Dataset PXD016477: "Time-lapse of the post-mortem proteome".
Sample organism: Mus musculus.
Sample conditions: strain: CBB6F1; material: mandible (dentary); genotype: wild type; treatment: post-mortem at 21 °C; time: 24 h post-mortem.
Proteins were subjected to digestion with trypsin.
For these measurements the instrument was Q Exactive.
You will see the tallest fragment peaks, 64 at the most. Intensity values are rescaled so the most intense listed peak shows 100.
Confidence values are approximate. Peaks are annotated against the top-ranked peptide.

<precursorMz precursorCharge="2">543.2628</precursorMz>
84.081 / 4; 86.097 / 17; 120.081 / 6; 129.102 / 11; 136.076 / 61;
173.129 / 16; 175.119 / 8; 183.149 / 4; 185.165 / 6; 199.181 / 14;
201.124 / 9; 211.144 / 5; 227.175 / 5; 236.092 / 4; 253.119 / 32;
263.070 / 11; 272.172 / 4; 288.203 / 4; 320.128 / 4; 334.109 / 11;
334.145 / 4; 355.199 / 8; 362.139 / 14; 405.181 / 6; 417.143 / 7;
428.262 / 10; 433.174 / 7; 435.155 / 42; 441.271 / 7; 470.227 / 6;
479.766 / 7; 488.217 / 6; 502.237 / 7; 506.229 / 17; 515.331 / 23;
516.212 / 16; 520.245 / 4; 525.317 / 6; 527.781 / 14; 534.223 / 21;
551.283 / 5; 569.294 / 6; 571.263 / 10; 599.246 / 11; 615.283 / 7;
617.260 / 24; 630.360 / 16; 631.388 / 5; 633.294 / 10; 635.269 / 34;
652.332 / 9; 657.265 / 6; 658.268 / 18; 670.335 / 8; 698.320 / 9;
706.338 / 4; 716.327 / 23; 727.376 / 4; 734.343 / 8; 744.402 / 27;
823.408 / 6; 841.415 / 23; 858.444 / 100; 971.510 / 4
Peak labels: y2 253.119; b2 201.124; b5 520.245; b6 635.269; b7 734.343; b4-18 355.199; b5-18 502.237; b6-18 617.260; b7-18 716.327; a2 173.129; int(TAM(ox)) 320.128; int(AM(ox)D) 334.109; int(M(ox)DV) 362.139; int(AM(ox)DV) 433.174; int(TAM(ox)D) 435.155; Imm-Y 136.076
Suggested sequence: TVTAM(ox)DVVYA
Confidence: 99%
Modifications: oxidation on M5
Formula: C47H76N10O17S
Error: -0.0 ppm
Measured neutral mass: 1084.511 Da
Cleavage: one end was not made by the enzyme